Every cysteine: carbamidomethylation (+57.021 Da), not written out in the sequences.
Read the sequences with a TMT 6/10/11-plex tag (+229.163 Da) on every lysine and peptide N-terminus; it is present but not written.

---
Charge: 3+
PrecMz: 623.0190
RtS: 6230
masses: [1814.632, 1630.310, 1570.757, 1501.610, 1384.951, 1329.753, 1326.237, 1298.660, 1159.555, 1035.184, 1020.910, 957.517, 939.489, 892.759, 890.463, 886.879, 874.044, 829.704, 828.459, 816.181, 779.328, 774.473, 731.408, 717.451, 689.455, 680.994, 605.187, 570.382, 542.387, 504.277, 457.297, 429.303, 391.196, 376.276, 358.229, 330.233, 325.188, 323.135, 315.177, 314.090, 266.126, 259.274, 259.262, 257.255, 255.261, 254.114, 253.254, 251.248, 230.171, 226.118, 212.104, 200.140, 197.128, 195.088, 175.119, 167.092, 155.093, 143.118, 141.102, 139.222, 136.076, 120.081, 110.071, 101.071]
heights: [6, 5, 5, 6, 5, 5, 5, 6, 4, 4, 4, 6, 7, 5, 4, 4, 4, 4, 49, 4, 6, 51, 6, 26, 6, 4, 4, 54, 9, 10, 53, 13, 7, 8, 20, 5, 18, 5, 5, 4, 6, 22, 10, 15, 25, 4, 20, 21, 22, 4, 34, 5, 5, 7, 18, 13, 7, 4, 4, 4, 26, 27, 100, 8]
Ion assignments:
- 175.119: y1 +R
- 391.196: y3 +SE
- 504.277: y4 +I
- 731.408: y6 +NI
- 828.459: y7 +P
- 358.229: b2 +GA
- 457.297: b3 +V
- 570.382: b4 +I
- 717.451: b5 +F
- 774.473: b6 +G
- 939.489: y8-NH3
- 330.233: a2
- 429.303: a3
- 542.387: a4
- 689.455: a5
- 167.092: int GH-CO
- 195.088: int GH
- 212.104: int PN
- 226.118: int QP
- 266.126: int HQ
- 325.188: int PNI
- 101.071: imm(Q)
- 110.071: imm(H)
- 120.081: imm(F)
- 230.171: tag ion
Match: GAVIFGHQPNIISER (confidence 99%)
Monoisotopic mass: 1866.0315 Da
Mass error: +2.0 ppm
Backbone bonds with an ion: 10 of 14
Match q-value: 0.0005
Source protein: Uncharacterized protein (MGAL_10B035537, A0A8B6EWN8)
Residues: 313-327
Taxon: Mytilus galloprovincialis
Observed mass: 1866.035 Da
Order not shown by the fragments: G1-A2, H7-Q8, N10-I11, S13-E14

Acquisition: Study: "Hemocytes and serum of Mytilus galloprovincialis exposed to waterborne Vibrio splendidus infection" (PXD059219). Organism of origin: Mytilus galloprovincialis. The proteins underwent trypsin digestion. Source instrument: LTQ Orbitrap Elite.